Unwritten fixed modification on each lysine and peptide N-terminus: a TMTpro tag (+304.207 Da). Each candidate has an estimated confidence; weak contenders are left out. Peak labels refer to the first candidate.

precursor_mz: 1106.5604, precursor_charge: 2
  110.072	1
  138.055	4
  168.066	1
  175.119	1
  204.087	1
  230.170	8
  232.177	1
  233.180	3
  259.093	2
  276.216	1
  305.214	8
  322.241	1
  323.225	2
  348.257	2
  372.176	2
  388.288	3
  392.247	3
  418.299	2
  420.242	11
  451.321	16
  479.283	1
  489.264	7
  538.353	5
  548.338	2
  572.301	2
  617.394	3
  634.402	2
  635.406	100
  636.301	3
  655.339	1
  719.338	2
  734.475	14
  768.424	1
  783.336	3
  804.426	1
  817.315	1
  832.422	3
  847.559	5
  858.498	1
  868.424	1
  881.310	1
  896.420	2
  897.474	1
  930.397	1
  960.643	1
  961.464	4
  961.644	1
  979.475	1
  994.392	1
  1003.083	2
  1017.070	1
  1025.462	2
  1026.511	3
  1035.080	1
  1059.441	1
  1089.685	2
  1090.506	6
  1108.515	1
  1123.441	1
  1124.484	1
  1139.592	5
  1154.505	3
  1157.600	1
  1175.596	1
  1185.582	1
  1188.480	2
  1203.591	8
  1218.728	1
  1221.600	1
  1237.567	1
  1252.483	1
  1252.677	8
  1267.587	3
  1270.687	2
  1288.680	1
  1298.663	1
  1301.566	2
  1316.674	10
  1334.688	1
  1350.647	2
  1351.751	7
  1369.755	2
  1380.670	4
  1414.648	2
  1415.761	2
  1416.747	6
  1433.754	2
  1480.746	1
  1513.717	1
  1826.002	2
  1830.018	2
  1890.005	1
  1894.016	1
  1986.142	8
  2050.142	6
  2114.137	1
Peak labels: 259.093 = internal EE | 305.214 = cleaved tag | 372.176 = internal IEE | 392.247 = a1 | 420.242 = b1 | 451.321 = y1 | 489.264 = b2-H3PO4 | 538.353 = y2 | 617.394 = y3-H2O | 635.406 = y3 | 636.301 = b3-H3PO4 | 734.475 = y4 | 783.336 = b4-H3PO4 | 817.315 = b4-CH4SO | 847.559 = y5 | 881.310 = b4 | 896.420 = b5-H3PO4 | 930.397 = b5-CH4SO | 960.643 = y6 | 961.644 = y6 isotope | 994.392 = b5 | 1025.462 = b6-H3PO4 | 1059.441 = b6-CH4SO | 1089.685 = y7 | 1123.441 = b6 | 1154.505 = b7-H3PO4 | 1188.480 = b7-CH4SO | 1218.728 = y8 | 1252.483 = b7 | 1267.587 = b8-H3PO4 | 1301.566 = b8-CH4SO | 1380.670 = b9-H3PO4 | 1414.648 = b9-CH4SO | 1513.717 = b10-CH4SO
Peptide candidates:
1) DS[Phospho]M[Oxidation]M[Oxidation]IEELLVPSK (99%)
Modifications: phosphorylation on S2, oxidation on M3 and oxidation on M4
Chemical formula: C80[13C]14H161N16[15N]4O33PS2
Theoretical neutral mass: 2211.1065 Da
Precursor error: -0.1 ppm
Share of listed intensity explained: 58%
Cleavages seen: 10 of 12
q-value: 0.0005
Protein's organism: Homo sapiens
Measured neutral mass: 2211.106 Da
Order not fixed by the main ion series: S2-M4

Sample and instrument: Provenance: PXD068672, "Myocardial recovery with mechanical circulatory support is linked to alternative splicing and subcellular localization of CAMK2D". Origin (species): Homo sapiens. The sample: material: left ventricular myocardium. Protein digestion was performed with trypsin. Analysis was carried out on Q Exactive HF-X. The software merged each recognised isotope cluster into one peak at charge 1.